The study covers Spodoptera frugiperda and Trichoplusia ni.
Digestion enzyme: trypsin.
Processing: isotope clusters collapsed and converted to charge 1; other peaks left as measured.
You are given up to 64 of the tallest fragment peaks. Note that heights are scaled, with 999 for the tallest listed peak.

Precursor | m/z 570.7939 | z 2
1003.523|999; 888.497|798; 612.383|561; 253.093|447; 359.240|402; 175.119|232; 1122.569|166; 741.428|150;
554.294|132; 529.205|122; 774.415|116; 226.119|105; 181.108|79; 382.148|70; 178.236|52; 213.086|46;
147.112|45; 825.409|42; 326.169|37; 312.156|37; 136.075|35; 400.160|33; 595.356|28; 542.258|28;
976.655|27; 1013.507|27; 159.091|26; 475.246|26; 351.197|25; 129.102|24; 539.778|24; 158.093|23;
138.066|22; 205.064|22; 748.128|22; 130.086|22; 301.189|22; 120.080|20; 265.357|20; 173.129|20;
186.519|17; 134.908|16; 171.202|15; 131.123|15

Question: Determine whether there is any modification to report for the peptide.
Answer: Negative.

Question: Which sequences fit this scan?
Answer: HDFEPQVIR
Estimated confidence: 99%

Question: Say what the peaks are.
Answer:
120.080 immonium F
158.093 y1-NH3+
175.119 y1+
226.119 int. PQ
253.093 b2+
382.148 b3-H2O+
400.160 b3+
529.205 b4+
595.356 y5-NH3+
612.383 y5+
741.428 y6+
888.497 y7+
1003.523 y8+